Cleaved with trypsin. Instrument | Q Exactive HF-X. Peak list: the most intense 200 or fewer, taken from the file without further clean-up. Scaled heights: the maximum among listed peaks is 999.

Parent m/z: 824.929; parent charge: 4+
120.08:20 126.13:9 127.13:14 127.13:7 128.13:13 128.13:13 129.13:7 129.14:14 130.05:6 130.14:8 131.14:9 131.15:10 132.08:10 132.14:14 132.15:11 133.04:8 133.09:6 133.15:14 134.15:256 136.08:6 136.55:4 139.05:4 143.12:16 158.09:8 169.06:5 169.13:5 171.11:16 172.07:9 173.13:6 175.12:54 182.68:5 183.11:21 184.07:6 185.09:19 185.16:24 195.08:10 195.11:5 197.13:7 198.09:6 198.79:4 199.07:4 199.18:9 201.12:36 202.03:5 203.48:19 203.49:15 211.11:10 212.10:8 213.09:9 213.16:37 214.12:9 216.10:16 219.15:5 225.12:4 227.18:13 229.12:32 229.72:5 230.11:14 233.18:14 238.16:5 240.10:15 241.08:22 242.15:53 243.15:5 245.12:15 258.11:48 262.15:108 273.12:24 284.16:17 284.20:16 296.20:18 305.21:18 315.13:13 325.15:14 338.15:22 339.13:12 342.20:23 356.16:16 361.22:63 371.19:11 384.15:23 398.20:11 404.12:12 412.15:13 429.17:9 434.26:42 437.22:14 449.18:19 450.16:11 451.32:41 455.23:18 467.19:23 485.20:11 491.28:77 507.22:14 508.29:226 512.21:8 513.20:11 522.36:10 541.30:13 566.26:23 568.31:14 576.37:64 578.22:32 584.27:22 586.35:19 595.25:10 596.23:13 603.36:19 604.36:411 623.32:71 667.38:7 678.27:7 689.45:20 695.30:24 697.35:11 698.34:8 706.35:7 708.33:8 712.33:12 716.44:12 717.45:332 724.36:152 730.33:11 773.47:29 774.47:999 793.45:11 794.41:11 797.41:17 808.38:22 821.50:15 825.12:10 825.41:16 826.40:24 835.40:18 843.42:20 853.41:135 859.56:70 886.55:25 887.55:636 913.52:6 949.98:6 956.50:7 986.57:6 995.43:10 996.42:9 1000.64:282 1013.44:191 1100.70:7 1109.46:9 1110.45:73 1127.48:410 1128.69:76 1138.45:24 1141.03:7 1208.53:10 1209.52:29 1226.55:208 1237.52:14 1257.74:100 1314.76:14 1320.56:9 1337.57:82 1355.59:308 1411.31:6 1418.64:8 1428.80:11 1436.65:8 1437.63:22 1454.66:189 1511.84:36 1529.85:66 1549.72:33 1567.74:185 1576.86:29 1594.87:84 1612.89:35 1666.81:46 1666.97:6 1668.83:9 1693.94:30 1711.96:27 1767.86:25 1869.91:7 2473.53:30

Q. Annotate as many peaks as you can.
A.
m/z 120.08: imm. F
m/z 126.13: tag reporter
m/z 127.13: tag reporter
m/z 127.13: tag reporter
m/z 128.13: tag reporter
m/z 128.13: tag reporter
m/z 129.13: tag reporter
m/z 129.14: tag reporter
m/z 130.14: tag reporter
m/z 131.14: tag reporter
m/z 131.15: tag reporter
m/z 132.14: tag reporter
m/z 132.15: tag reporter
m/z 133.04: imm. C(cam)
m/z 133.15: tag reporter
m/z 134.15: tag reporter
m/z 143.12: int. GL-CO
m/z 158.09: y1-NH3
m/z 171.11: int. GL
m/z 172.07: int. GN
m/z 173.13: int. TV-CO
m/z 175.12: y1
m/z 183.11: int. TV-H2O
m/z 185.16: int. VL-CO
m/z 198.09: int. NT-H2O
m/z 199.18: int. LI-CO
m/z 201.12: int. TV
m/z 211.11: int. VE-H2O
m/z 213.16: int. VL
m/z 214.12: int. VN
m/z 216.10: int. NT
m/z 227.18: int. LI
m/z 229.12: int. VE
m/z 230.11: int. QE-CO
m/z 240.10: int. QE-H2O
m/z 242.15: int. LQ
m/z 243.15: int. LQ isotope
m/z 245.12: y2-NH3
m/z 258.11: int. QE
m/z 262.15: y2
m/z 273.12: int. GNT
m/z 284.20: int. GLI
m/z 305.21: whole tag
m/z 315.13: int. QEG
m/z 342.20: int. LVE
m/z 361.22: y3
m/z 371.19: int. LQE
m/z 404.12: int. NC[+57.0215]E
m/z 429.17: int. QEGN
m/z 434.26: b1
m/z 491.28: b2
m/z 507.22: y8++
m/z 508.29: y4
m/z 576.37: a3
m/z 586.35: b3-H2O
m/z 604.36: b3
m/z 623.32: y5
m/z 689.45: a4
m/z 706.35: y6-H2O
m/z 717.45: b4
m/z 724.36: y6
m/z 774.47: b5
m/z 835.40: y7-H2O
m/z 853.41: y7
m/z 859.56: a6
m/z 887.55: b6
m/z 995.43: y8-H2O
m/z 996.42: y8-NH3
m/z 1000.64: b7
m/z 1013.44: y8
m/z 1100.70: a8
m/z 1109.46: y9-H2O
m/z 1110.45: y9-NH3
m/z 1127.48: y9
m/z 1128.69: b8
m/z 1208.53: y10-H2O
m/z 1209.52: y10-NH3
m/z 1226.55: y10
m/z 1257.74: b9
m/z 1314.76: b10
m/z 1337.57: y11-H2O
m/z 1355.59: y11
m/z 1428.80: b11
m/z 1436.65: y12-H2O
m/z 1437.63: y12-NH3
m/z 1454.66: y12
m/z 1511.84: b12-H2O
m/z 1529.85: b12
m/z 1567.74: y13
m/z 1612.89: b13-H2O
m/z 1666.81: y14
m/z 1711.96: b14-H2O
m/z 1767.86: y15

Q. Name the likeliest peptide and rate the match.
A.
- [+304.2071]-EGLIGLLQEGNTTVLVEVNC[+57.0215]ETDFVSR: 0.99

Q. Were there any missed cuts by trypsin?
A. None were missed.

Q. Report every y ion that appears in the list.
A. y1, y2, y3, y4, y5, y6, y7, y8, y9, y10, y11, y12, y13, y14 and y15.